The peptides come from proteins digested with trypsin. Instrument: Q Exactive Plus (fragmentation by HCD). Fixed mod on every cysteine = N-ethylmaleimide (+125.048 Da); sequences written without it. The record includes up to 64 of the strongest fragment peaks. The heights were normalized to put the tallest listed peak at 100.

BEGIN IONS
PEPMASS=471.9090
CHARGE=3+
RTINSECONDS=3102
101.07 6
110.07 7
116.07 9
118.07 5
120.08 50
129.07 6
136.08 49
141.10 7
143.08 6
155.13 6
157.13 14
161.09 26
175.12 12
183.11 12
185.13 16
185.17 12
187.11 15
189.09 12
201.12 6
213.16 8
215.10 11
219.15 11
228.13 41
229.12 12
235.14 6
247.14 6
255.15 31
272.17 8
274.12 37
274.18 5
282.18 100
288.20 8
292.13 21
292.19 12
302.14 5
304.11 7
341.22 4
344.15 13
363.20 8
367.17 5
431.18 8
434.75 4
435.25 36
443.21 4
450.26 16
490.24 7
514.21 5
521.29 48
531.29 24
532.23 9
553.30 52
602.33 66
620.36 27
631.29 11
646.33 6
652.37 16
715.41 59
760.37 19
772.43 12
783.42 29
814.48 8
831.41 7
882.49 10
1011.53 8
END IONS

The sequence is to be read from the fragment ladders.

The neutral mass of the precursor (m/z 471.9090, 3+) is 1412.705 Da.

y series | from C-terminus | start H2O + H+ (19.018):
y1 155.13: +136.11 = K(+8.01)
y2 292.19: +137.06 = H
y4 450.26: +158.07 = perhaps A + S, or G + T (order unknown)
y5 521.29: +71.03 = A
y6 620.36: +99.07 = V
y7 783.42: +163.06 = Y
y8 882.49: +99.07 = V
y9 1011.53: +129.04 = E
Beyond the last y ion, up to the whole peptide (MH+): 402.18 = a gap of unknown composition

Reading from the N-terminal end, the b series starts at a proton (1.007):
b2 189.09: +188.08 = perhaps S + T (order unknown)
b3 304.11: +115.02 = D
b5 532.23: +228.12 = perhaps D + L/I, or E + V (order unknown)
b6 631.29: +99.06 = V

Across the two ladders, b 304.11 to the complement of y 1011.53: 99.08 = V

Putting the steps together: [188.08]DVEVYVA[158.07]HK(+8.01). This is not a full sequence.

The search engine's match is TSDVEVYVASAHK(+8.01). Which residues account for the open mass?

188.08 Da is TS, whose residues add up to 188.080.
158.07 Da is SA, whose residues add up to 158.069.
Total: 1412.703 Da calculated, 1412.705 Da from the precursor.

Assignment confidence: 99%
Ion assignments:
* 110.07 = H immonium
* 136.08 = Y immonium
* 155.13 = y1
* 161.09 = a2
* 189.09 = b2
* 274.18 = y2-H2O
* 292.19 = y2
* 302.14 = internal SDV
* 304.11 = b3
* 344.15 = internal DVE
* 367.17 = internal ASAH
* 431.18 = internal SDVE
* 443.21 = internal DVEV
* 450.26 = y4
* 514.21 = b5-H2O
* 521.29 = y5
* 532.23 = b5
* 620.36 = y6
* 631.29 = b6
* 783.42 = y7
* 882.49 = y8
* 1011.53 = y9